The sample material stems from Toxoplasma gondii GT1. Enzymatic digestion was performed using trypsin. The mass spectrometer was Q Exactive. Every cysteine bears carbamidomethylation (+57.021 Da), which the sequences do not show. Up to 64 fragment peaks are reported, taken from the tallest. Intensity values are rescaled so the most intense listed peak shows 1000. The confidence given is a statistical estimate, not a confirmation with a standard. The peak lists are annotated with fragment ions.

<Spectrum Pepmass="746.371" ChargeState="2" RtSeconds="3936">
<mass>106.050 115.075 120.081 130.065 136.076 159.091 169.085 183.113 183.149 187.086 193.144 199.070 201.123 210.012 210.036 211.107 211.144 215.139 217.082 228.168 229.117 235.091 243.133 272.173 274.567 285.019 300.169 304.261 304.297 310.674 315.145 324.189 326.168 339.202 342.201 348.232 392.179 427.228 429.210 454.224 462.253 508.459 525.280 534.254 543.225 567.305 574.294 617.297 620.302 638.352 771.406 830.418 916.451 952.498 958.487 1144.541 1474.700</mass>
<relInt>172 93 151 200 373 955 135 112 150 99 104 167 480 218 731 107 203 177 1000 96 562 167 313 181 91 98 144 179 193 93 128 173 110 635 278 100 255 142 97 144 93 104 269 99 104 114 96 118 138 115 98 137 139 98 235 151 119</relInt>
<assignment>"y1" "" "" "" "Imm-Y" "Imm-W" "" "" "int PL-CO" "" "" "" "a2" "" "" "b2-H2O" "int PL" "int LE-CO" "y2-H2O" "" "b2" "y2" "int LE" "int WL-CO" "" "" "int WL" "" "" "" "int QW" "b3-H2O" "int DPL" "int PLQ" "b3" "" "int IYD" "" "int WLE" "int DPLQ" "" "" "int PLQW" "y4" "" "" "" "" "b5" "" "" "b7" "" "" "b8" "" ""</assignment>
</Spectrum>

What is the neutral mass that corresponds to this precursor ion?
1490.727 Da, the result of (m/z minus 1.00728) times 2.

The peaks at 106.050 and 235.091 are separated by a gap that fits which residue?
The residue matching the gap of 129.041 is glutamate (E), residue mass 129.043.

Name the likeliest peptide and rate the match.
EVIYDPLQWLES (confidence 0.99)

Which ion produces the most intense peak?
The ion at m/z 217.082 is y2-H2O, corresponding to the last 2 residues (ES), charge 1+ after loss of water.